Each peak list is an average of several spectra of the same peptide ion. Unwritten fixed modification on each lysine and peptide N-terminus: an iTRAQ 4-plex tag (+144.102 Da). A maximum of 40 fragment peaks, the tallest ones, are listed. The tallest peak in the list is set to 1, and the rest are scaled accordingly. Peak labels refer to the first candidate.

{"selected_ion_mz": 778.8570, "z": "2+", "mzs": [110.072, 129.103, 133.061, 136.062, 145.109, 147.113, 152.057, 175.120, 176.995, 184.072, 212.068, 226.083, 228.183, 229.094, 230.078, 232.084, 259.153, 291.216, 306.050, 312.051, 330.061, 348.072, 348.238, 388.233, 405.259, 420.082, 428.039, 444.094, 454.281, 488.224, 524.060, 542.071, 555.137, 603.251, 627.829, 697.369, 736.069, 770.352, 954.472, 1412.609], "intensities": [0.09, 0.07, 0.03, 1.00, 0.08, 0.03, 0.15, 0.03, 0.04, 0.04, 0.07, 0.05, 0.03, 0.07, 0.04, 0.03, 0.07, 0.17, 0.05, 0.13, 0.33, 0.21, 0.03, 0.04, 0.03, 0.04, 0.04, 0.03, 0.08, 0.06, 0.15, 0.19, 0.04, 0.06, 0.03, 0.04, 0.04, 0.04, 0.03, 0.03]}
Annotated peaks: 145.109 = intact tag | 259.153 = b1 | 291.216 = y1 | 454.281 = y2 | 488.224 = b3 | 603.251 = b4 | 697.369 = y4 | 770.352 = precursor-NH3^2 | 954.472 = y6
Match: NNDDEQNEYK
Conf.: highly likely, 90%
Mods: only the fixed ones | Elemental formula: C58[13C]6H97N17[15N]2O26 | Intensity explained: 17% | Bonds covered: 6 of 9 | Order taken from the database: N2-D3, E5-Q6, N7-E8

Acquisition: The sample is from Plasmodium falciparum. The spectra were recorded with HCD fragmentation.